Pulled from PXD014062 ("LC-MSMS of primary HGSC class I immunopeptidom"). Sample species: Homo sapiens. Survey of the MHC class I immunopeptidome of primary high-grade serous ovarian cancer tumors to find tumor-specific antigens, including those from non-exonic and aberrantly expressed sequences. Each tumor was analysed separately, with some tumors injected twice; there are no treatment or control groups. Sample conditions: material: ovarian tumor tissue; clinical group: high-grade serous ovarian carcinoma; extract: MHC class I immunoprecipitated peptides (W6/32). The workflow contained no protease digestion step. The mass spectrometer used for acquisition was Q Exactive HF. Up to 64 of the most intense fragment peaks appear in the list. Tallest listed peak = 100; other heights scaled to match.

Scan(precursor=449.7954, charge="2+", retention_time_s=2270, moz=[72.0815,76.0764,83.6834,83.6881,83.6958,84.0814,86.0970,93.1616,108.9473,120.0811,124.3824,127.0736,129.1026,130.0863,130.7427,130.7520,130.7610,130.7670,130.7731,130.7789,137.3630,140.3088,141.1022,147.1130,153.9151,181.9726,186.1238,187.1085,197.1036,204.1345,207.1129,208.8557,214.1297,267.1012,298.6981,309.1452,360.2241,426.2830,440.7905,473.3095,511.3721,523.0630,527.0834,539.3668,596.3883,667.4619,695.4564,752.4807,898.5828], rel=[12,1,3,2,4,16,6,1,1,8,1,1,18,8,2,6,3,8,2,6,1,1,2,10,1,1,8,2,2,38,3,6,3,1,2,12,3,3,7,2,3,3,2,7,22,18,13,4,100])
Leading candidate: GRVLIGVGK
Probability: 99%
Mods: none
Elemental formula: C40H75N13O10
Precursor error: +0.3 ppm
Cleavages seen: 6 of 8
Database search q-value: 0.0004
Precursor neutral mass: 897.576 Da
Peaks accounted for:
147.11 → y1
204.13 → y2
360.22 → y4
473.31 → y5
214.13 → b2
426.28 → b4
539.37 → b5
596.39 → b6
298.70 → b6²⁺
695.46 → b7
752.48 → b8
129.10 → y1-H2O
130.09 → y1-NH3
186.12 → y2-H2O
187.11 → y2-NH3
197.10 → b2-NH3
511.37 → a5
667.46 → a7
440.79 → precursor-H2O²⁺
898.58 → precursor
72.08 → Imm-V
84.08 → Imm-K-NH3
86.10 → Imm-L/I